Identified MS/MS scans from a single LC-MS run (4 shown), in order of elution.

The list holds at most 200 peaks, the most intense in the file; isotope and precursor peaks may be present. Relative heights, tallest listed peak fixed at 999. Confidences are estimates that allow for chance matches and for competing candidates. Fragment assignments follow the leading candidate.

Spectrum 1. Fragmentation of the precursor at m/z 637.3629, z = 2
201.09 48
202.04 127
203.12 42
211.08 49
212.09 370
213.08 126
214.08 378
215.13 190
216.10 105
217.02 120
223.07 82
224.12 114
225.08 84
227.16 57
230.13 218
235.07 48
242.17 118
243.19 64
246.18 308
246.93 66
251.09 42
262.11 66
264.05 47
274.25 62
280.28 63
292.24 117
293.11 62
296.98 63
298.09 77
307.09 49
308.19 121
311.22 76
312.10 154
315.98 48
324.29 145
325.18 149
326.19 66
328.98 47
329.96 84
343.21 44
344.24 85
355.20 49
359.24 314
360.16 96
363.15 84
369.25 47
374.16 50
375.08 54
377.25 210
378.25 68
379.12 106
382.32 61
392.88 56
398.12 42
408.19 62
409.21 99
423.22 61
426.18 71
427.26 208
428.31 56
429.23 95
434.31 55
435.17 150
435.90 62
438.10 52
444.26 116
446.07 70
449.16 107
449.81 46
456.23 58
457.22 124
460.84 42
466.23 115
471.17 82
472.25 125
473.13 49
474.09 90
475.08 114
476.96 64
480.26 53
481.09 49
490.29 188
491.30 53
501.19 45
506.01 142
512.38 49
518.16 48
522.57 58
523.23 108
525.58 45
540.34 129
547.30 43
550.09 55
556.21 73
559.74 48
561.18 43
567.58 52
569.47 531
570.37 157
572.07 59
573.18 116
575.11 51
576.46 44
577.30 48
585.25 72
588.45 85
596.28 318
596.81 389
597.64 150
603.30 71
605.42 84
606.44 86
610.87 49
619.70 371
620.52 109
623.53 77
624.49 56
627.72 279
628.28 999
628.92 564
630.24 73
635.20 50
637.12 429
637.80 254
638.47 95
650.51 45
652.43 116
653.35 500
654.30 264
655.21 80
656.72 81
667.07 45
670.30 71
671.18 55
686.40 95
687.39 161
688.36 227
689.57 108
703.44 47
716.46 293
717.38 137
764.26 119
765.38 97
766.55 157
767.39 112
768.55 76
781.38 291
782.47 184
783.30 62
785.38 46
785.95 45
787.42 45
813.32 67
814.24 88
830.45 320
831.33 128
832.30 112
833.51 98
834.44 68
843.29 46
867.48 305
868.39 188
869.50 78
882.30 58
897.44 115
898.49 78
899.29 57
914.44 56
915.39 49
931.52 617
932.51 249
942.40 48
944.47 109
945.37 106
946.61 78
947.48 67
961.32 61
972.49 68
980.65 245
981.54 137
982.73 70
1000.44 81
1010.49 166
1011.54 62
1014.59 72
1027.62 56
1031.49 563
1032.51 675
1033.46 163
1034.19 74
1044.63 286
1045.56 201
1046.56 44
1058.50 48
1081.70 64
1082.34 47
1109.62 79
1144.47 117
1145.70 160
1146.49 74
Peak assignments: 246.18 is y2 | 359.24 is y3 | 472.25 is y4 | 569.47 is y5 | 716.46 is y6 | 830.45 is y7 | 931.52 is y8 | 466.23 is y8^2+ | 1044.63 is y9 | 1145.70 is y10 | 230.13 is b2 | 343.21 is b3 | 444.26 is b4 | 1027.62 is y9-NH3 | 212.09 is b2-H2O | 325.18 is b3-H2O | 427.26 is b4-NH3 | 785.38 is b7-NH3 | 897.44 is b8-H2O | 1010.49 is b9-H2O | 1109.62 is b10-H2O | 202.04 is a2 | 628.28 is parent-H2O^2+ | 360.16 is y3 isotope | 428.31 is b4-NH3 isotope | 473.13 is y4 isotope | 570.37 is y5 isotope | 717.38 is y6 isotope | 831.33 is y7 isotope | 932.51 is y8 isotope | 1045.56 is y9 isotope
Candidate: QTITNM(+15.99)PILVK
Match probability: 0.99
Other possibilities: n/a

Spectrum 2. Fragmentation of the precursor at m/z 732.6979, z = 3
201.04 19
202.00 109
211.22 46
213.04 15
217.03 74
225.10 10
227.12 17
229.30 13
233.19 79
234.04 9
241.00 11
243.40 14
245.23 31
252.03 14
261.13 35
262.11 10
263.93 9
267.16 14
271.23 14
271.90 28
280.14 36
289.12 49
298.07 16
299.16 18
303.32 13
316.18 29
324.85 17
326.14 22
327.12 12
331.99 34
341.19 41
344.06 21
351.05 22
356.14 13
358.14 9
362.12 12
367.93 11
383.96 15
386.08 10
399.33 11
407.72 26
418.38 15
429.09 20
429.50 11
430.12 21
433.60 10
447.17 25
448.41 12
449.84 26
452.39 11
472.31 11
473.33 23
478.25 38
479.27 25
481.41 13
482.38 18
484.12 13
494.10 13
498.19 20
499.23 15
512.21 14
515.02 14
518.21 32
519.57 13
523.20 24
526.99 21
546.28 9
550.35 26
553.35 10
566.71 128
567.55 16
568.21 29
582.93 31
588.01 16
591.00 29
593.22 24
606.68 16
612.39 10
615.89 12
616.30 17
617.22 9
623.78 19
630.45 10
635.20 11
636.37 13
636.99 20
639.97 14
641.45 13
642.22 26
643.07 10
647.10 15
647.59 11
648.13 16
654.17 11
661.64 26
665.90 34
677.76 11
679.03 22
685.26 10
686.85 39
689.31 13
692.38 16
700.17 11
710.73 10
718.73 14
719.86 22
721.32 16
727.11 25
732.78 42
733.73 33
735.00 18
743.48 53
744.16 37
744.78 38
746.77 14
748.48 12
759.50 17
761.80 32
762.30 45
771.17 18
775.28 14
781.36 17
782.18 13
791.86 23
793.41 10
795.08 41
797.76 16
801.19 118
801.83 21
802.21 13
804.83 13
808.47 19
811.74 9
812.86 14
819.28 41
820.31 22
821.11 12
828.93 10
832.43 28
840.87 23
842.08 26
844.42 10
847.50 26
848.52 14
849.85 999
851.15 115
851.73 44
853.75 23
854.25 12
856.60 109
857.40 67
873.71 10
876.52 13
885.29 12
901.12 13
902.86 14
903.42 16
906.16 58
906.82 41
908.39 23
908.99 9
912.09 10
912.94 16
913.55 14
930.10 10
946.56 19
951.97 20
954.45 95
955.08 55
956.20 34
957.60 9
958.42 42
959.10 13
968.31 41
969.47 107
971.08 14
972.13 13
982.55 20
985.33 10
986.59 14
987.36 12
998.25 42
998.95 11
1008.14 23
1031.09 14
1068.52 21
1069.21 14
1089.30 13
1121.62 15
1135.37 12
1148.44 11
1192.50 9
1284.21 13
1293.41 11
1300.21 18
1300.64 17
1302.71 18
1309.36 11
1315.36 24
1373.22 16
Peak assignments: 518.21 is y4 | 856.60 is y7 | 686.85 is y12^2+ | 743.48 is y13^2+ | 801.19 is y14^2+ | 849.85 is y15^2+ | 566.71 is y15^3+ | 906.16 is y16^2+ | 998.25 is y18^2+ | 202.00 is b2 | 289.12 is b3 | 261.13 is a3 | 954.45 is y17^2+ or b18^2+
Candidate: SNSPLPDLGDENTPLKEVDR
Match probability: 0.99
Other possibilities: n/a

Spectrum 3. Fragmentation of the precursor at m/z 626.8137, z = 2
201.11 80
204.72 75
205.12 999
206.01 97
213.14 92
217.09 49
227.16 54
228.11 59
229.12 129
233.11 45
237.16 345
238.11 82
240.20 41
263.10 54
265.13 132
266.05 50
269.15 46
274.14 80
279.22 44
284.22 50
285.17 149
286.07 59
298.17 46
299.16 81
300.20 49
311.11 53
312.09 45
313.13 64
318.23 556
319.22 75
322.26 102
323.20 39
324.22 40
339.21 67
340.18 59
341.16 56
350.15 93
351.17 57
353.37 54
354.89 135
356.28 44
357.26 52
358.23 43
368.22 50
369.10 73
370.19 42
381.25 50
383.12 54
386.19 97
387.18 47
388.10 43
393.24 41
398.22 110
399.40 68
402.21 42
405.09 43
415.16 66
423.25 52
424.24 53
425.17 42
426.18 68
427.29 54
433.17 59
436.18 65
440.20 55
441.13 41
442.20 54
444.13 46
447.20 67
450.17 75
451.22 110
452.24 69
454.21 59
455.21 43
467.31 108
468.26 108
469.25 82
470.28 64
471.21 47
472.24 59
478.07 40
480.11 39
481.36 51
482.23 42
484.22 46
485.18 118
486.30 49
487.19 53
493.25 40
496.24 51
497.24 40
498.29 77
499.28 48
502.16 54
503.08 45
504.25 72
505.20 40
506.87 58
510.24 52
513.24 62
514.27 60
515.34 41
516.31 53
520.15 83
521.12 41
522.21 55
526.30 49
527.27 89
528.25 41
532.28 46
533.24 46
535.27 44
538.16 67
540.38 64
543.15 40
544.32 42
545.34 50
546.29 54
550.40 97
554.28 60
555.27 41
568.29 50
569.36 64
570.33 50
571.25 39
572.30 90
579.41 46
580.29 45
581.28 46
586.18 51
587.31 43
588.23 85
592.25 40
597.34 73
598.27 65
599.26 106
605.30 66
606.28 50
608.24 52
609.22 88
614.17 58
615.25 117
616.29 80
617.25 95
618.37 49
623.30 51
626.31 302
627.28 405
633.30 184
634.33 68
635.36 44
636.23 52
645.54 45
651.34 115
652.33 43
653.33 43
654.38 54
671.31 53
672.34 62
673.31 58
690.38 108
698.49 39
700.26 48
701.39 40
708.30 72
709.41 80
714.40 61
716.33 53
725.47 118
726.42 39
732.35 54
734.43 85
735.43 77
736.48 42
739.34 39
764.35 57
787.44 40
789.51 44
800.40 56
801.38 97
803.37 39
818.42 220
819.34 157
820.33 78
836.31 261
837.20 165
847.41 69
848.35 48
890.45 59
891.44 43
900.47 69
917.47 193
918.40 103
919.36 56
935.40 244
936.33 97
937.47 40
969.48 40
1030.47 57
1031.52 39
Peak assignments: 205.12 is y1 | 318.23 is y2 | 545.34 is y4 | 265.13 is b2 | 322.26 is b3 | 451.22 is b4 | 651.34 is b6 | 708.30 is b7 | 836.31 is b8 | 935.40 is b9 | 527.27 is y4-H2O | 433.17 is b4-H2O | 520.15 is b5-H2O | 633.30 is b6-H2O | 690.38 is b7-H2O | 818.42 is b8-H2O | 917.47 is b9-H2O | 237.16 is a2 | 423.25 is a4 | 634.33 is b6-H2O isotope | 652.33 is b6 isotope | 837.20 is b8 isotope | 936.33 is b9 isotope
Candidate: TYGESLGQVLW
Match probability: 0.99
Other possibilities: n/a

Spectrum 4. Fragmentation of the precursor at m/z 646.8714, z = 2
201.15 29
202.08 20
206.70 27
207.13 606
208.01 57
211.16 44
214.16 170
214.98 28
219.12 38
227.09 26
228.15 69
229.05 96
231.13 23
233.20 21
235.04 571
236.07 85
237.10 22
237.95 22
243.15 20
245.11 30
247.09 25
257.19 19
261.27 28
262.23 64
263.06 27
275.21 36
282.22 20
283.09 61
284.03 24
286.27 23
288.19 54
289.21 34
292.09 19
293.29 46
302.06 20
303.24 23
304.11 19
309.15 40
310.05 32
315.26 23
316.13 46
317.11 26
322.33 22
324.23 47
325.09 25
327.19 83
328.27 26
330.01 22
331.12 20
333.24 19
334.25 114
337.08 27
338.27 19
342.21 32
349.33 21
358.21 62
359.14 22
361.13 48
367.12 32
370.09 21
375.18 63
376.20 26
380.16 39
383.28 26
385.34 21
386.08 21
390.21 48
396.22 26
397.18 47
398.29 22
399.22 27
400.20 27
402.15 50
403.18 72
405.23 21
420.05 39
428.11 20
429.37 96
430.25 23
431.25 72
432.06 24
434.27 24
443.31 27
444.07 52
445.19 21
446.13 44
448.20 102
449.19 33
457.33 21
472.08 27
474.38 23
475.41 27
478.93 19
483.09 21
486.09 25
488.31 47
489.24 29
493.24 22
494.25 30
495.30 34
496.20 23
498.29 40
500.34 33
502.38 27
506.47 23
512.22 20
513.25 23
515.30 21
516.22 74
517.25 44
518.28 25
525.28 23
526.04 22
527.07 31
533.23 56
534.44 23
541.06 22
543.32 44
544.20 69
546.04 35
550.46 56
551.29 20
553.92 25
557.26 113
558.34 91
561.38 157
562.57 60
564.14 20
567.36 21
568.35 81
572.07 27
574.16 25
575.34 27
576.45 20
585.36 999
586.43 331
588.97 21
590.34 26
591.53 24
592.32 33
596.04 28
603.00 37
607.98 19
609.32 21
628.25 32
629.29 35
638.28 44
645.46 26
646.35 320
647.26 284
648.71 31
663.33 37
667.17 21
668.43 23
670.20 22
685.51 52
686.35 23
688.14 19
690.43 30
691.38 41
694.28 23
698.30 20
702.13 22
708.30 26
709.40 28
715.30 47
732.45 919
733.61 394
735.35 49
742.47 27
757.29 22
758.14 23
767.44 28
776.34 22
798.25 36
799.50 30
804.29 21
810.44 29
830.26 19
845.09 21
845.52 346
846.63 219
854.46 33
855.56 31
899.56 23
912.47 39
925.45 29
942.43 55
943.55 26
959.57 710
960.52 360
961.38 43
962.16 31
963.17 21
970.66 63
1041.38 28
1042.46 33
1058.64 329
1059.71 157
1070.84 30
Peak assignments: 262.23 is y2 | 488.31 is y4 | 585.36 is y5 | 732.45 is y6 | 845.52 is y7 | 959.57 is y8 | 1058.64 is y9 | 235.04 is b2 | 334.25 is b3 | 448.20 is b4 | 561.38 is b5 | 568.35 is y5-NH3 | 316.13 is b3-H2O | 543.32 is b5-H2O | 691.38 is b6-NH3 | 207.13 is a2 | 449.19 is b4 isotope | 562.57 is b5 isotope | 586.43 is y5 isotope | 733.61 is y6 isotope | 846.63 is y7 isotope | 960.52 is y8 isotope | 1059.71 is y9 isotope
Candidate: SFVNLFPLLSR
Match probability: 0.99
Other possibilities: n/a

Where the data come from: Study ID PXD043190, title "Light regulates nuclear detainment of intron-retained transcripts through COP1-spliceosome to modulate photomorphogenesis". The sample comes from Arabidopsis thaliana. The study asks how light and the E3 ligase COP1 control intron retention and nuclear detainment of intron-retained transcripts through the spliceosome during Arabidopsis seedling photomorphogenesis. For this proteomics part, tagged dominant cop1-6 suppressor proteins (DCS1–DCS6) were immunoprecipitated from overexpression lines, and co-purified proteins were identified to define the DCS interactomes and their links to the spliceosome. Experimental condition: genotype: DCS6 overexpression (YFP tag); treatment: immunoprecipitation bait DCS6 (YFP tag). The digesting enzyme was trypsin. The spectra come from Orbitrap Fusion, and fragmentation was by HCD. Expect fragment mass errors of up to 0.5 m/z.